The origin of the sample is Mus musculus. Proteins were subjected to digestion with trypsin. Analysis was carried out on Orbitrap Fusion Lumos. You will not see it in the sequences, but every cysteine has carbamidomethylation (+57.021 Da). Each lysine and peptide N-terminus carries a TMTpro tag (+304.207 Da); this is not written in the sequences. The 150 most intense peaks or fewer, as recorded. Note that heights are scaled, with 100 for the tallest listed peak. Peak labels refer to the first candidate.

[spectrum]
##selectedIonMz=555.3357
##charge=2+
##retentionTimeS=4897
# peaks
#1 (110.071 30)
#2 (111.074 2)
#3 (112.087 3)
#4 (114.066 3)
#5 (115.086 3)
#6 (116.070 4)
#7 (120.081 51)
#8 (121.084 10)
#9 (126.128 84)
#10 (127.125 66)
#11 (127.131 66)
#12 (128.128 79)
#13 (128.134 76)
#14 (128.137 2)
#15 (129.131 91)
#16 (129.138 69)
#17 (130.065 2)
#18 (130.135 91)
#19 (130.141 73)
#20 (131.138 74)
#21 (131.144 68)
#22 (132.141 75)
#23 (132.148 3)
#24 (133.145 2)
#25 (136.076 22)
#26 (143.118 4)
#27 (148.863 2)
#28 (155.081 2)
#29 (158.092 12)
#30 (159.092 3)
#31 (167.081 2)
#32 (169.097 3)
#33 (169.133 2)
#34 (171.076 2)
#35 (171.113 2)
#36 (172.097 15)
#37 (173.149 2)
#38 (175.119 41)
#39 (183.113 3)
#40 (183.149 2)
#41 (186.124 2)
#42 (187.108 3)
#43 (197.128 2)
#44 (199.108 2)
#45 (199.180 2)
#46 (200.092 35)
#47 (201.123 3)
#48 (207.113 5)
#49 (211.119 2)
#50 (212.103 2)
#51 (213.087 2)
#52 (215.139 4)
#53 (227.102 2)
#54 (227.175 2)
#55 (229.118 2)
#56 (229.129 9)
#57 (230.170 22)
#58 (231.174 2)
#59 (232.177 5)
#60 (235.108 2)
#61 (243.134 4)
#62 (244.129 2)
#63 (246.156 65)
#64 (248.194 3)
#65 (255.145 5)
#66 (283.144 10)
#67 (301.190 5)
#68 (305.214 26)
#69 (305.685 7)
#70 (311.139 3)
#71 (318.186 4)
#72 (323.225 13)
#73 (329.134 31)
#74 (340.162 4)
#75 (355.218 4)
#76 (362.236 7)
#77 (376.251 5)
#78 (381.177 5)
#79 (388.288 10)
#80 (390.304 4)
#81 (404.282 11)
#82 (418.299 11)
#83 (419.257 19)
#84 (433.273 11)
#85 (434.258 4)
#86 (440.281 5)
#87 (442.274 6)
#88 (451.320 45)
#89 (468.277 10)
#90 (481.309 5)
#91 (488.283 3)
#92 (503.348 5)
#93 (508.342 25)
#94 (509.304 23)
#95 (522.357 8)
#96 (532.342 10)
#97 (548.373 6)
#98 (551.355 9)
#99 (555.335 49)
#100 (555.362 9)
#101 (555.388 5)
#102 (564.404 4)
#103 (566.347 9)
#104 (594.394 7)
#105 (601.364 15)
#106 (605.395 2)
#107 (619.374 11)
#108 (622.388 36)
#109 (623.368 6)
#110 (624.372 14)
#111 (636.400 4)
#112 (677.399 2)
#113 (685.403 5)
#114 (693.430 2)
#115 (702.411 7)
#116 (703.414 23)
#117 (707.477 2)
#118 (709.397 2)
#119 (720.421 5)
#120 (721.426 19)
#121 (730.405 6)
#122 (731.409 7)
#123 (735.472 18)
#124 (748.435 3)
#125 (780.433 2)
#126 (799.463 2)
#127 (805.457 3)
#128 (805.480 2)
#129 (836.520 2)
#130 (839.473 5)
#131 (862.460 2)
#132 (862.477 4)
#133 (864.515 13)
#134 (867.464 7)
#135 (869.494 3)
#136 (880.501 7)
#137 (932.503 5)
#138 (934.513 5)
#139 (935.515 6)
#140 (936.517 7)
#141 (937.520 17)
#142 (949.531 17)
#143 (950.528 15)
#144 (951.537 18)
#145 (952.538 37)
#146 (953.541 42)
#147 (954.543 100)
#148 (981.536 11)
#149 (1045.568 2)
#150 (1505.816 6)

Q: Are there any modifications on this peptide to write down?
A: None to report.

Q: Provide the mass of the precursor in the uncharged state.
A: 1108.657 Da, which is the difference m/z − 1.00728 multiplied by 2.

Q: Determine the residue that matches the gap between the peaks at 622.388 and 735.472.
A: The residue mass of leucine or isoleucine (L/I) is 113.084, which matches the gap of 113.084.

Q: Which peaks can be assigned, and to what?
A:
175.119 → y1
246.156 → y2
488.283 → y4
601.364 → y5
301.190 → y5 2+
748.435 → y6
362.236 → b1
509.304 → b2
622.388 → b3
735.472 → b4
864.515 → b5
158.092 → y1-NH3
229.129 → y2-NH3
731.409 → y6-NH3
481.309 → a2
594.394 → a3
707.477 → a4
836.520 → a5
555.335 → precursor 2+
112.087 → imm. R-NH3
120.081 → imm. F
305.214 → intact tag
126.128 → reporter ion
127.125 → reporter ion
127.131 → reporter ion
128.128 → reporter ion
128.134 → reporter ion
128.137 → reporter ion
129.131 → reporter ion
129.138 → reporter ion
130.135 → reporter ion
130.141 → reporter ion
131.138 → reporter ion
131.144 → reporter ion
132.141 → reporter ion
132.148 → reporter ion
133.145 → reporter ion
121.084 → imm. F isotope

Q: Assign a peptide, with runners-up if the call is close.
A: {"GFLLEAR": "very high"}

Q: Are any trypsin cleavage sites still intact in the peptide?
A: No site was missed.